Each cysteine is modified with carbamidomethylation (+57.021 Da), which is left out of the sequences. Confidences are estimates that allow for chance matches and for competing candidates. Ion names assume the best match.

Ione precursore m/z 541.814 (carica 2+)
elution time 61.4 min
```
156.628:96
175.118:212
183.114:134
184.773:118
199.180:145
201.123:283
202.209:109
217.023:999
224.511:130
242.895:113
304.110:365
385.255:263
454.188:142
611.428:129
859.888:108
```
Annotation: y1 (175.118), y3 (385.255), y5 (611.428), b4-18 (454.188), a2 (201.123)
Top hit: EVQDLIPLR [very likely, 90%]
Mods: none | Chemical formula: C48H83N13O15 | Theoretical neutral mass: 1081.6132 Da | Share of listed intensity explained: 31% | Taxon: Bos taurus

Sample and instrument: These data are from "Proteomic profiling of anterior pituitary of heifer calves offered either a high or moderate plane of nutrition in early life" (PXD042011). Species of origin: Bos taurus. The sample: material: anterior pituitary; time: 21 weeks of age. Proteolytic enzyme: trypsin. The peptide ions were fragmented by HCD; the mass spectrometer was Q Exactive HF.